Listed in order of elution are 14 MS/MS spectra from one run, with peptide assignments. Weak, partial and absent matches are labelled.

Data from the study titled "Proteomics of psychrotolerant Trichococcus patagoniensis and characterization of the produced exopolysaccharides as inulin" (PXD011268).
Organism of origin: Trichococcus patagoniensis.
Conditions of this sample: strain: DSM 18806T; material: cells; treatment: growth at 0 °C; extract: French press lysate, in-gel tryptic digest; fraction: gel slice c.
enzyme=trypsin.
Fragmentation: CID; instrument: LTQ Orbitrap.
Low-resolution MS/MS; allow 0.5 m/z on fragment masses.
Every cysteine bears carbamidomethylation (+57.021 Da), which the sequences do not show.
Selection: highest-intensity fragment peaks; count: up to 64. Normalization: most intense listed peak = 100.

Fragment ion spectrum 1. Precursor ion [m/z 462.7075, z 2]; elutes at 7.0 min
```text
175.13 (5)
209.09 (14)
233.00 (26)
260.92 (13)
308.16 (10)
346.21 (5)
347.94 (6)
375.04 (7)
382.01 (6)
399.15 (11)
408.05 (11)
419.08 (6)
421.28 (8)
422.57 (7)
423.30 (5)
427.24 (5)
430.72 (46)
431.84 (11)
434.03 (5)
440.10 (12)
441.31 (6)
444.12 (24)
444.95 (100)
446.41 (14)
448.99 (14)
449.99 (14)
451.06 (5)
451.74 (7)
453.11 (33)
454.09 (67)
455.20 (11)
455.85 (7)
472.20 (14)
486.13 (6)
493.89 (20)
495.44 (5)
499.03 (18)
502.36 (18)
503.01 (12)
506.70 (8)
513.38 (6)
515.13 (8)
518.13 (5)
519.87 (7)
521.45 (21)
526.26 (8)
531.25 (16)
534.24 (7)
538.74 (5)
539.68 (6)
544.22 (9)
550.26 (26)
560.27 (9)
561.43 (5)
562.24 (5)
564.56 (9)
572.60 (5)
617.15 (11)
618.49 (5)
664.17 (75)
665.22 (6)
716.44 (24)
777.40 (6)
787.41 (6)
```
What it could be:
- M(ox)INSCQR [good]
Explained intensity: 39%; Bond coverage: 4 of 6; Order taken from the database: S4-Q6
Explained peaks:
175.13,y1
233.00,a2
260.92,b2
375.04,b3
444.12,b4-H2O
444.95,y3-H2O or b4-NH3
454.09,p-H2O^2
550.26,y4
664.17,y5
665.22,y5 13C
777.40,y6

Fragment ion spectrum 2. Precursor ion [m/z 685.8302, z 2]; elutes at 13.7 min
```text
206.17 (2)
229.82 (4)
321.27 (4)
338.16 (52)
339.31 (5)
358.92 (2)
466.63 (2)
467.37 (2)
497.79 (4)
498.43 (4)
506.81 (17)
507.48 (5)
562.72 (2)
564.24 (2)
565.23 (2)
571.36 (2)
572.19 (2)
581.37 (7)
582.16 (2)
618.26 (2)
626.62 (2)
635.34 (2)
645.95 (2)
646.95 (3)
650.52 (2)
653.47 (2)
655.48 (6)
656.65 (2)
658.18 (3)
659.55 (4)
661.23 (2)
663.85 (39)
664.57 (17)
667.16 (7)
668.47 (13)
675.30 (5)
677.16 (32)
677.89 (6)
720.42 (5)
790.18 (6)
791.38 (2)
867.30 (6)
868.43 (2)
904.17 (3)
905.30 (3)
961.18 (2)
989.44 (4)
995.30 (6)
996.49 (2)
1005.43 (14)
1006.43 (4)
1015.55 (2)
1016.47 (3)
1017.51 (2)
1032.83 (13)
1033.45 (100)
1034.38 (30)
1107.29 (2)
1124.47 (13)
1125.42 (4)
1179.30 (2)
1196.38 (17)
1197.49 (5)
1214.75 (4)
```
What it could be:
- TQEQFRNEYR [firm]
Explained intensity: 61%; Bond coverage: 5 of 9; Order taken from the database: T1-E3, Q4-R6
Explained peaks:
321.27,y2-NH3
338.16,y2
467.37,y3
506.81,y7^2
564.24,y4-NH3
581.37,y4
677.16,p-H2O^2
720.42,y5-NH3
790.18,b6
867.30,y6-NH3
868.43,y6-NH3 13C
1005.43,a8
1015.55,b8-H2O
1016.47,b8-NH3
1017.51,b8-NH3 13C
1033.45,b8
1034.38,b8 13C
1124.47,y8-NH3
1125.42,y8-NH3 13C
1196.38,b9
1197.49,b9 13C

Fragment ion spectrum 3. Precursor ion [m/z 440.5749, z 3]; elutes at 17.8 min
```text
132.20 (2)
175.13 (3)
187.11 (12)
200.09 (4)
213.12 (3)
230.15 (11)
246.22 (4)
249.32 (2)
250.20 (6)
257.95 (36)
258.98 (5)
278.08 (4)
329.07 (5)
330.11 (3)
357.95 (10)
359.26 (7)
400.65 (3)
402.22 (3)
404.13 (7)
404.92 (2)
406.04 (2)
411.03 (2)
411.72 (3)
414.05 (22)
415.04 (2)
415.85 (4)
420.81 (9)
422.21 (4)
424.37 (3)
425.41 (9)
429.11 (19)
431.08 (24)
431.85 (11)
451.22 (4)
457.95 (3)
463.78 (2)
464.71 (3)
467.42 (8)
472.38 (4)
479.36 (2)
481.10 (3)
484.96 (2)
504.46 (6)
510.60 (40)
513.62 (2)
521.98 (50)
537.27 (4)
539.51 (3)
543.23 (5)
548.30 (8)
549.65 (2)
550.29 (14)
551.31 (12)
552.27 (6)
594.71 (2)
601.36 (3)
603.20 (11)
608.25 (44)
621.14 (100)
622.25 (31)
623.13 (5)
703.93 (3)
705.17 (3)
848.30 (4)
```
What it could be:
- NYNQAKEIIAR [good]
Explained intensity: 15%; Bond coverage: 7 of 10; Order taken from the database: N3-K6
Explained peaks:
175.13,y1
246.22,y2
250.20,a2
278.08,b2
359.26,y3
521.98,y9^2
601.36,y5
603.20,y10^2
848.30,b7

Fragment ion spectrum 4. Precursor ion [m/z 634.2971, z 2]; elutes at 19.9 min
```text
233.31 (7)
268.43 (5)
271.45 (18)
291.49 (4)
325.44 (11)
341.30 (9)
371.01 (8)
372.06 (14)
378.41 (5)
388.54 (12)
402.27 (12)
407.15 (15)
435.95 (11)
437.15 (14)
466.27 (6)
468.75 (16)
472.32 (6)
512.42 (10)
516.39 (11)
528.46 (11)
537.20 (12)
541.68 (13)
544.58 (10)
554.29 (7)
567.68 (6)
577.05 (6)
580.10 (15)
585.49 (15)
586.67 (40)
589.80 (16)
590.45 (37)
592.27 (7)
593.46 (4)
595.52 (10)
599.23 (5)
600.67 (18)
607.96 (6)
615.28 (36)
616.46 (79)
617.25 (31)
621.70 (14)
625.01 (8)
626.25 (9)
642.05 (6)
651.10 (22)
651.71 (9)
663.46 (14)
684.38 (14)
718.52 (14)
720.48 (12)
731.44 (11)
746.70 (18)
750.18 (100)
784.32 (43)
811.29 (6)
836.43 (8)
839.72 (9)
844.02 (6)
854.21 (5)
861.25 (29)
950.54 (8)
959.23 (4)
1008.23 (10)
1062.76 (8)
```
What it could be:
- KMM(ox)PFVNEQQ [fair]
- KM(ox)MPFVNEQQ [speculative]
These differ only in where the modification sits.
Explained peaks (best match):
407.15,b3
599.23,y5-H2O
625.01,p-H2O^2
651.10,b5
750.18,b6
861.25,y7
1008.23,y8

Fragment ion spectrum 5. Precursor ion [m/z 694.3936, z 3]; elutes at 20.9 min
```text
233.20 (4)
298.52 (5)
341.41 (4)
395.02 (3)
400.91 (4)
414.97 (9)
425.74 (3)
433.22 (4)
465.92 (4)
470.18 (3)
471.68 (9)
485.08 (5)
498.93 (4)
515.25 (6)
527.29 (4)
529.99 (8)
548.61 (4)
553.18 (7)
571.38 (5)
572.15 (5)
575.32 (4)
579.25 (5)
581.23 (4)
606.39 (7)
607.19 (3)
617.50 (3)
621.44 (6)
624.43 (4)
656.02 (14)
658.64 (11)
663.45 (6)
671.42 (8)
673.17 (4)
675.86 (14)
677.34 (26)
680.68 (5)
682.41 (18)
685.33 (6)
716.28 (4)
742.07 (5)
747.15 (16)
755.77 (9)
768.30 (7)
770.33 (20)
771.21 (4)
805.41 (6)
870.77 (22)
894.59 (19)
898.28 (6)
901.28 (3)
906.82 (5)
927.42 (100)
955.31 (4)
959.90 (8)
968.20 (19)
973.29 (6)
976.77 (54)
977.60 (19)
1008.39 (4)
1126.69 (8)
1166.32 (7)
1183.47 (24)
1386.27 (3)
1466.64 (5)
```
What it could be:
- KVLTEQALNEGKPANIVEK [firm]
Explained intensity: 52%; Bond coverage: 7 of 18; Order taken from the database: T4-E5, Q6-E10, K12-P13, A14-K19
Explained peaks:
553.18,b5-H2O
571.38,b5
671.42,a6
673.17,y6
682.41,b6-NH3
747.15,y14-H2O^2 or y14-NH3^2
755.77,y14^2
770.33,y7 or b7
870.77,y16^2
894.59,b17-H2O^2
927.42,y17^2
968.20,b18^2 or y18-H2O^2
976.77,y18^2
1126.69,b10
1183.47,b11

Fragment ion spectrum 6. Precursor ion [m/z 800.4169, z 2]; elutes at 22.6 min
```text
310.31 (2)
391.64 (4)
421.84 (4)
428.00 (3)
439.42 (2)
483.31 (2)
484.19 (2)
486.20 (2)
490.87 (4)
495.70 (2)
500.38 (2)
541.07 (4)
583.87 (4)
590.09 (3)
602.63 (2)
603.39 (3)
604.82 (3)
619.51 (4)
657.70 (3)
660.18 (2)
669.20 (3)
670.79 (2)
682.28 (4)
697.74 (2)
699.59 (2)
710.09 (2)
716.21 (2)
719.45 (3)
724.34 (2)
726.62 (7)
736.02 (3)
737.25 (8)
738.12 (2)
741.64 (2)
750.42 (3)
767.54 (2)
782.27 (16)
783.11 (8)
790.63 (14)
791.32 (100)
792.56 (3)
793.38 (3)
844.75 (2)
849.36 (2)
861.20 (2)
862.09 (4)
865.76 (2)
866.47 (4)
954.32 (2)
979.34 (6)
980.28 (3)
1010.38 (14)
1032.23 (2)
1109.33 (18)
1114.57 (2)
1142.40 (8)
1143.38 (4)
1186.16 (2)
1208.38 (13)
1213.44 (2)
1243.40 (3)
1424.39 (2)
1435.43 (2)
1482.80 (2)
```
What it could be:
- VTREPVQTVVVEDE [good]
Explained intensity: 51%; Bond coverage: 6 of 13; Order taken from the database: V1-R3, P5-V6, Q7-V9, E12-E14
Explained peaks:
486.20,b4
490.87,y4
590.09,y5
682.28,b6
782.27,a7
791.32,p-H2O^2
1010.38,b9
1109.33,b10
1208.38,b11
1243.40,y11

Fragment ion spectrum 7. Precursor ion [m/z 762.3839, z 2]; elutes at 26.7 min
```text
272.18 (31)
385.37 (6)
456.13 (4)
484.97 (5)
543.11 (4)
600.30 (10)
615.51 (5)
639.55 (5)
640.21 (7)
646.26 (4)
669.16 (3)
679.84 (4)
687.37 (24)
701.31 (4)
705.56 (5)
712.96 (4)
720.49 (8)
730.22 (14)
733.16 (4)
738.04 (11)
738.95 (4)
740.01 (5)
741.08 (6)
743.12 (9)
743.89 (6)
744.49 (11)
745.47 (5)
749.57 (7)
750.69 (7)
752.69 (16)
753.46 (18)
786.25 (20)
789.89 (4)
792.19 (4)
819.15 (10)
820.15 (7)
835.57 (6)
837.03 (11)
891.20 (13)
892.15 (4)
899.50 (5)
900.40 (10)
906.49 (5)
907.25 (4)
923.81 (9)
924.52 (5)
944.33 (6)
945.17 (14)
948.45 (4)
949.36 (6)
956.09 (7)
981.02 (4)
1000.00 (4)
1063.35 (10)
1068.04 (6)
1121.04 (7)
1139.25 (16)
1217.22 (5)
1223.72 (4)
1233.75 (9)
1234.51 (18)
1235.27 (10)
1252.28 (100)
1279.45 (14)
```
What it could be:
- MISENYVSGSAIPR [firm]
Explained intensity: 52%; Bond coverage: 10 of 13; Order taken from the database: M1-I2, S3-E4, P13-R14
Explained peaks:
272.18,y2
456.13,y4
543.11,y5
600.30,y6
640.21,y12^2
669.16,y7-H2O
687.37,y7
738.04,b6
738.95,b6 13C
753.46,p-H2O^2
786.25,y8
819.15,b7-H2O
837.03,b7
949.36,y9
1063.35,y10
1139.25,b11
1234.51,b12-H2O
1252.28,b12
1279.45,y12

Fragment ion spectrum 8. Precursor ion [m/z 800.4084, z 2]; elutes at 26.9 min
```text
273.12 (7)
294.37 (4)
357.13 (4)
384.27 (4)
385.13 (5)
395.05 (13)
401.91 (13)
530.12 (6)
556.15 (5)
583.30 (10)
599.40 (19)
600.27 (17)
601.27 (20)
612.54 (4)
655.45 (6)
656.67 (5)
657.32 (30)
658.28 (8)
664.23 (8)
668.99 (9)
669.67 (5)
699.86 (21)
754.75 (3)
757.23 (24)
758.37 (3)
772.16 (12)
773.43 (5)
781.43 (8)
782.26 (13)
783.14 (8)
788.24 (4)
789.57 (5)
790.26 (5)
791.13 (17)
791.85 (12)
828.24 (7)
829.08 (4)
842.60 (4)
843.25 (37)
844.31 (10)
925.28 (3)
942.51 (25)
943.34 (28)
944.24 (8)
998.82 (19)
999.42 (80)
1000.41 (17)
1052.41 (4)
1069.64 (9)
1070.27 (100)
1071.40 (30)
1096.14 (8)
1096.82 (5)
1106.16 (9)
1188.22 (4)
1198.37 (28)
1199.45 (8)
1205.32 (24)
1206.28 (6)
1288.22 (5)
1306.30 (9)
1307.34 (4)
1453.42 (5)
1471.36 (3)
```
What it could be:
- SNAEKAGVADYVTFK [firm]
Explained intensity: 75%; Bond coverage: 13 of 14; Order taken from the database: S1-N2
Explained peaks:
273.12,b3
385.13,b4-NH3
395.05,y3
401.91,b4
530.12,b5
583.30,b6-H2O
601.27,b6
657.32,y5
664.23,y12^2
699.86,y13^2
757.23,b8
758.37,b8 13C
772.16,y6
791.13,p-H2O^2
828.24,b9
829.08,b9 13C
843.25,y7
844.31,y7 13C
942.51,y8
943.34,b10
944.24,b10 13C
999.42,y9
1000.41,y9 13C
1052.41,y10-H2O
1070.27,y10
1071.40,y10 13C
1106.16,b11
1198.37,y11
1199.45,y11 13C
1205.32,b12
1206.28,b12 13C
1306.30,b13
1307.34,b13 13C
1453.42,b14

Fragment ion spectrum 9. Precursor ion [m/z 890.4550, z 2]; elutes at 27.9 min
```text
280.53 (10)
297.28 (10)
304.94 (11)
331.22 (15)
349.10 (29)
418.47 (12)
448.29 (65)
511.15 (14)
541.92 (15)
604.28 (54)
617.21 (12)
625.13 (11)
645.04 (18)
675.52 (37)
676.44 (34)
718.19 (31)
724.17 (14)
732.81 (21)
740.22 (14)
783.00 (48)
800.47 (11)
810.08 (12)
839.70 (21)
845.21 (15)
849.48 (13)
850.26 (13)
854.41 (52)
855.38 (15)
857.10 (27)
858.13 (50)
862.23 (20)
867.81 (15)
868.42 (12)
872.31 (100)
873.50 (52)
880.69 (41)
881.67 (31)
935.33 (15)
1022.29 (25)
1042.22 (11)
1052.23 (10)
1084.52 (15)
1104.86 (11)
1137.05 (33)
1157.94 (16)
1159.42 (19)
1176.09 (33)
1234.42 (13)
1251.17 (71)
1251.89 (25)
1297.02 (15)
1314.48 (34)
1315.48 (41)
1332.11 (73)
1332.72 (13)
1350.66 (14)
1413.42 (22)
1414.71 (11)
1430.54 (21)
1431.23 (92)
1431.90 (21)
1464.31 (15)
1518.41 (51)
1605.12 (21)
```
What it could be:
- TLTNVNDSM(ox)LAGVVSSR [firm]
Explained intensity: 34%; Bond coverage: 10 of 16; Order taken from the database: L2-T3, N6-D7, M9-A11, G12-V13, S16-R17
Explained peaks:
349.10,y3
448.29,y4
511.15,b5-H2O
604.28,y6
625.13,b6-H2O
675.52,y7 or y13^2
732.81,y14^2
740.22,b7-H2O
839.70,y16^2
845.21,b8
935.33,y9
1022.29,y10
1159.42,b11-NH3
1234.42,y12-NH3
1251.17,y12
1314.48,b13-H2O
1315.48,b13-NH3
1350.66,y13
1413.42,b14-H2O
1518.41,b15

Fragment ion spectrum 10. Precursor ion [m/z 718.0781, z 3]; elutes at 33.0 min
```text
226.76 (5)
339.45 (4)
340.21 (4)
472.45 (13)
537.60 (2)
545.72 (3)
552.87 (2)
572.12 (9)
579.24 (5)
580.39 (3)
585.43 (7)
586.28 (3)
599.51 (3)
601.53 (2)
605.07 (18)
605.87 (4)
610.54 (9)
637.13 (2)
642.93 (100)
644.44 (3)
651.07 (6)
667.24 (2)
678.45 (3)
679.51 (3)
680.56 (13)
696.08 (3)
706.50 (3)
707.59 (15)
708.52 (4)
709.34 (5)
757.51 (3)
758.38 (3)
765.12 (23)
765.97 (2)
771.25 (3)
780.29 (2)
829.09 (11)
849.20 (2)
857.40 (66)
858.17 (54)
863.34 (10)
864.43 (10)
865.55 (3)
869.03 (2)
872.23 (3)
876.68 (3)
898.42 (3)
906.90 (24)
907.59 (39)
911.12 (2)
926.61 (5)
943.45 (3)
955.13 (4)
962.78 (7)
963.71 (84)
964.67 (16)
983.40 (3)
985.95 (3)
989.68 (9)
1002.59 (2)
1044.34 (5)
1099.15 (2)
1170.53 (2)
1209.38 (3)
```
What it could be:
- LILVGKDNQIDEQILRER [firm]
Explained intensity: 58%; Bond coverage: 9 of 17; Order taken from the database: N8-D11, E12-E17
Explained peaks:
340.21,b3
472.45,y7^2
572.12,y14^3
605.07,y15^3 or b11^2
642.93,y16^3
680.56,y17^3
707.59,y11^2
765.12,y12^2
829.09,y13^2
857.40,y14^2
906.90,y15^2
943.45,y7
963.71,y16^2
989.68,b17^2

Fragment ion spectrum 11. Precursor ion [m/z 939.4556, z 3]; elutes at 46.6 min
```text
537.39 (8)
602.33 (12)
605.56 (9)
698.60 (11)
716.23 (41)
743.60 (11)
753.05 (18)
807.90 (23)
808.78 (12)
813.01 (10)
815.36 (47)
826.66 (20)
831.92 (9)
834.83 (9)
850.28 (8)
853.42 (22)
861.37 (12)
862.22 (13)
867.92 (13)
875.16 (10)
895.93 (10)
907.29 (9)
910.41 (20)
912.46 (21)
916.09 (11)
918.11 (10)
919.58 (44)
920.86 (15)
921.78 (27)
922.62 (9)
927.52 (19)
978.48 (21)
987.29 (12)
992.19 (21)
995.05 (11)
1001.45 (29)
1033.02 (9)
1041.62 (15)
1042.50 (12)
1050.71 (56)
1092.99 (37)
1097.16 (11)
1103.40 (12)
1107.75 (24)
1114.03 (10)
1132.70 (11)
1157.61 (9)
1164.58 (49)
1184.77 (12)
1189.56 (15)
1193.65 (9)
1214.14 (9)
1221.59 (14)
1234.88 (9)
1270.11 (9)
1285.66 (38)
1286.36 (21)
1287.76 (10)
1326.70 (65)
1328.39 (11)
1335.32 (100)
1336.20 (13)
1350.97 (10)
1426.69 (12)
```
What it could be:
- EFAETNNLKTLEDFADYVNNGGQVK [firm]
Explained intensity: 42%; Bond coverage: 9 of 24; Order taken from the database: E1-T10, L11-E12, D13-F14, A15-D16, N20-G21, G22-Q23, V24-K25
Explained peaks:
602.33,y6
716.23,y7
815.36,y8
834.83,y15^2
919.58,b8 or b16^2
978.48,y9
1001.45,b17^2
1050.71,b18^2
1164.58,y11
1193.65,b21^2
1286.36,b23^2
1326.70,b24-H2O^2
1335.32,b24^2 or y24-H2O^2
1426.69,y13

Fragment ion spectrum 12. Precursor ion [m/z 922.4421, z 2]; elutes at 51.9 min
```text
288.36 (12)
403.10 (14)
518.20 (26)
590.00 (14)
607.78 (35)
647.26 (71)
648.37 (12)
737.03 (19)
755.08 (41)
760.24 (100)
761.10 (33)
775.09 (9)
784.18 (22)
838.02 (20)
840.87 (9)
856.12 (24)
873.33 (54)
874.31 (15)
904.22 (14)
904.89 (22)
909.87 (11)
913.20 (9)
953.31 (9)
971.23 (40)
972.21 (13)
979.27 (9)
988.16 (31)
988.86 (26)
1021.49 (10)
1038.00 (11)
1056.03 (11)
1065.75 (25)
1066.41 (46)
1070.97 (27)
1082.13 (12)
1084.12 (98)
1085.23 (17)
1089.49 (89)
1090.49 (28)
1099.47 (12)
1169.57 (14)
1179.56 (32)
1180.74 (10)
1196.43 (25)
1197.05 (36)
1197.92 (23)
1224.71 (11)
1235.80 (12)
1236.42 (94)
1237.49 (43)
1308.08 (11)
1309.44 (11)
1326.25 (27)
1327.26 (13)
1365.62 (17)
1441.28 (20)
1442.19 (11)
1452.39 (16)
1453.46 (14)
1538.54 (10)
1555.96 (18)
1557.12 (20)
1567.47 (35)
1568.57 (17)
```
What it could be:
- YLDSEFTDILEDDLR [firm]
Explained intensity: 67%; Bond coverage: 12 of 14; Order taken from the database: D13-R15
Explained peaks:
403.10,y3
518.20,y4
590.00,b5-H2O
647.26,y5
648.37,y5 13C
737.03,b6-H2O
755.08,b6
760.24,y6
761.10,y6 13C
784.18,y13^2
840.87,y14^2
856.12,b7
873.33,y7
874.31,y7 13C
913.20,p-H2O^2
953.31,b8-H2O
971.23,b8
972.21,b8 13C
988.16,y8
1084.12,b9
1085.23,b9 13C
1089.49,y9
1090.49,y9 13C
1236.42,y10
1237.49,y10 13C
1326.25,b11
1327.26,b11 13C
1365.62,y11
1441.28,b12
1442.19,b12 13C
1452.39,y12
1453.46,y12 13C
1538.54,b13-H2O
1567.47,y13
1568.57,y13 13C

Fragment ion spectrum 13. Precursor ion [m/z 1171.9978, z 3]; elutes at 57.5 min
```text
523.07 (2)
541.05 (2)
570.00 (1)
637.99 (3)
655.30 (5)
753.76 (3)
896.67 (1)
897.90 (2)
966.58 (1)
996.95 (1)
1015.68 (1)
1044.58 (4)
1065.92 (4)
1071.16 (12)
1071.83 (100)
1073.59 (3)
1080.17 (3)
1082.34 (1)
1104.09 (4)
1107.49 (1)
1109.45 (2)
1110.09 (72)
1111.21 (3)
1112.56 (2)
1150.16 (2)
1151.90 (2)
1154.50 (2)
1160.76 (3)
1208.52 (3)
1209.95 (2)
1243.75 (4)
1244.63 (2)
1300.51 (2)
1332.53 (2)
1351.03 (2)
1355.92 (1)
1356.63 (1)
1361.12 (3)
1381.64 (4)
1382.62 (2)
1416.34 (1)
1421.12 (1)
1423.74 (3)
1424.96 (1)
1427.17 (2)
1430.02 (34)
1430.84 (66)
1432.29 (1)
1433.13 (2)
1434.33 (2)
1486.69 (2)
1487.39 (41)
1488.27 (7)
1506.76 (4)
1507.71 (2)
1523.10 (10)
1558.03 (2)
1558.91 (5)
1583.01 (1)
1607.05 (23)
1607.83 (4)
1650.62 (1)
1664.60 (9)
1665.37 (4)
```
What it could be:
- SVDPAANPYLALAALLAAGLDGVKNKLEAPAPINR [good]
Explained intensity: 62%; Bond coverage: 8 of 34; Order taken from the database: S1-V2, P4-A5, P8-L10, L12-D21, G22-R35
Explained peaks:
655.30,b7
1071.83,y32^3 or y21-H2O^2
1073.59,b23-H2O^2
1110.09,y33^3
1208.52,y24^2
1243.75,y25^2
1430.02,y28^2
1487.39,y29^2
1506.76,y14
1507.71,y14 13C
1523.10,y30^2
1607.05,y32^2
1664.60,y33^2

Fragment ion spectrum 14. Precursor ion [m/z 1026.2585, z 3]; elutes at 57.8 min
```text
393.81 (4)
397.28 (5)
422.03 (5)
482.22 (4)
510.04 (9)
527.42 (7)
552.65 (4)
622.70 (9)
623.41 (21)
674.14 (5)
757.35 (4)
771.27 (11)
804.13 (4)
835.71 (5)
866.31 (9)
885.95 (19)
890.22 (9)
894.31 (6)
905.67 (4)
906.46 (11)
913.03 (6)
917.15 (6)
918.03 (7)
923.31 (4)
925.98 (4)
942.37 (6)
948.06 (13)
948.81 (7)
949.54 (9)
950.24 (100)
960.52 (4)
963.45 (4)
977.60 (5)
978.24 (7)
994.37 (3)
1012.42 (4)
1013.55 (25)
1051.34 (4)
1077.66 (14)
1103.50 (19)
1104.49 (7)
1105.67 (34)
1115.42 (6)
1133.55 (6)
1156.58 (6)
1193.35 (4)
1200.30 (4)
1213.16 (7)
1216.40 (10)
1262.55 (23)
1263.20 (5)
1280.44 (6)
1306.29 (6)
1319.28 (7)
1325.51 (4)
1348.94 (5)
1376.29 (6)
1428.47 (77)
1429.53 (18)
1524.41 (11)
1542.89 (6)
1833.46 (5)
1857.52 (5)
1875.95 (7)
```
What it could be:
- DLPGGIVLTGGAAALPGVVDLAKEIFEINVK [good]
Explained intensity: 40%; Bond coverage: 11 of 30; Order taken from the database: D1-L2, G11-A12, A14-L15, P16-K31
Explained peaks:
622.70,y17-H2O^3
866.31,b9
885.95,y16^2
918.03,y28^3
950.24,y29^3
978.24,y18^2
1013.55,y19^2
1077.66,y21^2
1105.67,y22^2 or b13-NH3
1156.58,y23^2
1213.16,y24^2
1262.55,y25^2
1319.28,y26^2
1376.29,y28^2